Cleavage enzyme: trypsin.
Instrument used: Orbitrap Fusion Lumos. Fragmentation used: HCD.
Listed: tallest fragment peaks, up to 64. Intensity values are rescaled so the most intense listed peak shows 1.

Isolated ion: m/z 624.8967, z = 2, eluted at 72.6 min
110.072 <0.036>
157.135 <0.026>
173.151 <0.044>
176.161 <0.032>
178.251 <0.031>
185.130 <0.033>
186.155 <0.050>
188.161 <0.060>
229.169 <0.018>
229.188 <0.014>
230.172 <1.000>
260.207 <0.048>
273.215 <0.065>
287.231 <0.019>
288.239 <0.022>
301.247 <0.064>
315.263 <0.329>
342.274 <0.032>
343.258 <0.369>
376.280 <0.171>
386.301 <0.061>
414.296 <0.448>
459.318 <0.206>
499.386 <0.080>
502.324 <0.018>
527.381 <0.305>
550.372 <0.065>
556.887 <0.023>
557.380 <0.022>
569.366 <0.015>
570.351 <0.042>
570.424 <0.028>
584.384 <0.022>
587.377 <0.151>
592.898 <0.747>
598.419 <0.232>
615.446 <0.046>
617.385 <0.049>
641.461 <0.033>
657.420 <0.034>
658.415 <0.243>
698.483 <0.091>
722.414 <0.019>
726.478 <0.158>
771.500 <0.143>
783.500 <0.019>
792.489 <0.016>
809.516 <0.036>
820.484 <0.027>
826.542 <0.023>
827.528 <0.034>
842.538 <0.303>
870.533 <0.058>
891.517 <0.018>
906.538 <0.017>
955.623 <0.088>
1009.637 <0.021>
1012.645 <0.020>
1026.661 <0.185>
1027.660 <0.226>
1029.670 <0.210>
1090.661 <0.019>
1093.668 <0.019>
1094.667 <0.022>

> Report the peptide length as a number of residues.
7 amino acid residues.

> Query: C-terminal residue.
Lysine, i.e. K.

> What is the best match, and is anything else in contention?
(+229.16)-IALAQM(+15.99)K(+229.16) (prob. 0.99)

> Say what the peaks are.
y1 376.280; y4 722.414; y6 906.538; b1 343.258; b2 414.296; b3 527.381; b4 598.419; b5 726.478; y2-64 459.318; y3-64 587.377; y4-64 658.415; y5-64 771.500; y6-64 842.538; b6-64 809.516; a1 315.263; a2 386.301; a3 499.386; a4 570.424; a5 698.483; parent-64(2+) 592.898; tag ion 230.172

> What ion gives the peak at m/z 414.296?
For m/z 414.296, the assignment is b2: the first 2 residues (IA), charge 1+.

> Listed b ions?
b1, b2, b3, b4 and b5.

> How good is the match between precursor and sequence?
m/z calculated: 624.8911. Resulting error: +8.9 ppm.